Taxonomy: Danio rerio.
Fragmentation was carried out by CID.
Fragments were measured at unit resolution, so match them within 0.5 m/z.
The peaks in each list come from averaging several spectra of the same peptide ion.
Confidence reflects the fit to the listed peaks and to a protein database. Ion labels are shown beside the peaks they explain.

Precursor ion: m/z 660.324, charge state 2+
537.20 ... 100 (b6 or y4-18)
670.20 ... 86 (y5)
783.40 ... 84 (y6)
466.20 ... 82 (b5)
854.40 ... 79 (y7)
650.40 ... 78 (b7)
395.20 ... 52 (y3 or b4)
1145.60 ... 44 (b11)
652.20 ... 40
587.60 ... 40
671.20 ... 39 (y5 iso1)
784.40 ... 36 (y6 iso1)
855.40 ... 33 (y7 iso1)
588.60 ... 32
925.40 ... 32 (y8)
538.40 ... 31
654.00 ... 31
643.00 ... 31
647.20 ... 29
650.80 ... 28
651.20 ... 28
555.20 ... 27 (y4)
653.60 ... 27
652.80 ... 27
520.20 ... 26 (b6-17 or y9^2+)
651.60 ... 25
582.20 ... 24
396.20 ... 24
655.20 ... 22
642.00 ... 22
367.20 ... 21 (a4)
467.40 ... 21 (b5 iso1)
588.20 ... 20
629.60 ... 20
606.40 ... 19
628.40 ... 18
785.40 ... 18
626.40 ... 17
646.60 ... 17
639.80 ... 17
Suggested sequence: Q[-17.0265]AVLAALDC[+57.0215]GYR - firm, 99%
Formula: C57H90N16O18S; Backbone bonds with an ion: 6 of 11; Taxon: Danio rerio; Residues the ladder does not order: Q1-L4, C9-Y11